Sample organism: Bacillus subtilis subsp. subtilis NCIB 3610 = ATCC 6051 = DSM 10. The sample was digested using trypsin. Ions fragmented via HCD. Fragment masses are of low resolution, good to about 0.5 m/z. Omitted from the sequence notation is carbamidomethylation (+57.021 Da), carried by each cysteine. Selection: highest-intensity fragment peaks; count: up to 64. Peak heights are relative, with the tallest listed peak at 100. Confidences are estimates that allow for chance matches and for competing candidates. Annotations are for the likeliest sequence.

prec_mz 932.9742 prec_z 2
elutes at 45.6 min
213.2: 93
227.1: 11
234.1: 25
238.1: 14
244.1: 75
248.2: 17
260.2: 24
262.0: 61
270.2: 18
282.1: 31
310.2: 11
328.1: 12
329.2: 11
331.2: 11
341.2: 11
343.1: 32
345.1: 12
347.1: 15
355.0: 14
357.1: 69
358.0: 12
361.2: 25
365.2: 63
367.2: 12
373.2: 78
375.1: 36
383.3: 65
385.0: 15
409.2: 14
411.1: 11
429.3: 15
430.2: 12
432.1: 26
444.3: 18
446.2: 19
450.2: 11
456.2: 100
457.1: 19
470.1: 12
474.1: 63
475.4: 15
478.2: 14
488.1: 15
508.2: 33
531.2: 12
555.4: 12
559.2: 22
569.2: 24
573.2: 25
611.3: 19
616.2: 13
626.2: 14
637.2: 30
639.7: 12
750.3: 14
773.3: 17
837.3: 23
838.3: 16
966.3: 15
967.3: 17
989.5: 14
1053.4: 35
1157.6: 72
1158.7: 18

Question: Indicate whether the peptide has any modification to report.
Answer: Yes, it bears oxidation on M14.

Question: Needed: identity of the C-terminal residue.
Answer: It is lysine (K).

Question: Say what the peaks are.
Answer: 213.2 [b2], 248.2 [y2], 343.1 [y3-H2O], 345.1 [a3], 355.0 [b3-H2O], 361.2 [y3], 373.2 [b3], 446.2 [a4], 456.2 [b4-H2O], 457.1 [b4-H2O isotope], 474.1 [b4], 508.2 [y4], 559.2 [a5], 569.2 [b5-H2O], 611.3 [y11++], 616.2 [a6], 626.2 [b6-H2O], 637.2 [y5], 750.3 [y6], 837.3 [y7], 966.3 [y8], 1053.4 [y9]

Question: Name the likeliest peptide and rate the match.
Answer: IVCTIGPASESIEM[+15.9949]LTK (99%)

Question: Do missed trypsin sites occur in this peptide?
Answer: None present.

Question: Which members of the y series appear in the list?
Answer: y2, y3, y4, y5, y6, y7, y8, y9 and y11.

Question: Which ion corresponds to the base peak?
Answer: The signal at m/z 456.2 is annotated b4-H2O: the first 4 residues (IVCT), charge 1+ after loss of water.

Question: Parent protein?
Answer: Pyruvate kinase (pyk, P80885), residues 6 to 22.